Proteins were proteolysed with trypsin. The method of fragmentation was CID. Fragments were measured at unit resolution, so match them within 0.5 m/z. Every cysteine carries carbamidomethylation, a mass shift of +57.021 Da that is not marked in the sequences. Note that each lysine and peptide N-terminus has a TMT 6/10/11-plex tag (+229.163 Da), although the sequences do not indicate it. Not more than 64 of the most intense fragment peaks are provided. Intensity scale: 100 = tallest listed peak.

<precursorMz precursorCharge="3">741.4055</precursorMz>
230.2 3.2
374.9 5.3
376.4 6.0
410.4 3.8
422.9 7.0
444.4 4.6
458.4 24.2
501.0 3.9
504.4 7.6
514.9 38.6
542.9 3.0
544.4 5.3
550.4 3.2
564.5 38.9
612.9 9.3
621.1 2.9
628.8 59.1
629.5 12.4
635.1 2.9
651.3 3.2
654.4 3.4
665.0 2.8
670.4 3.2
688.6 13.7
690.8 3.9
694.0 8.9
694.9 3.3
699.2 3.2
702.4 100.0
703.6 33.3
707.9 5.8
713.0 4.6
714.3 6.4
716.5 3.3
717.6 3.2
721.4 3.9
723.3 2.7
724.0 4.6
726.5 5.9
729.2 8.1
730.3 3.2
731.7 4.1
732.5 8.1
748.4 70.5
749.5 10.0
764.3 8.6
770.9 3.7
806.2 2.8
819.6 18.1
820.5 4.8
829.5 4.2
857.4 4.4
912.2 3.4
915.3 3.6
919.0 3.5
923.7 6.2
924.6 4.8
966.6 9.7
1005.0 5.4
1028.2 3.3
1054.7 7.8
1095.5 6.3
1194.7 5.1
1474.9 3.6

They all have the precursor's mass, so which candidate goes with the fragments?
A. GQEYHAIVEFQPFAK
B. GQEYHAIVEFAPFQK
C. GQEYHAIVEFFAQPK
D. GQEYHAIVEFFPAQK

Answer B: GQEYHAIVEFAPFQK.

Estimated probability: 99%
Fragment ions: b10++ = 702.4 | y4 = 748.4 | b9++ = 628.8 | b8++ = 564.5 | b7++ = 514.9 | b6++ = 458.4 | y5 = 819.6 | y4 isotope = 749.5 | y6 = 966.6 | b11-H2O++ = 729.2 | y2 = 504.4 | b5++ = 422.9 | y7 = 1095.5 | y1 = 376.4 | y4++ = 374.9 | b3 = 544.4 | y8 = 1194.7 | y5 isotope = 820.5 | y5++ = 410.4 | b11 = 1474.9 | y9++ = 654.4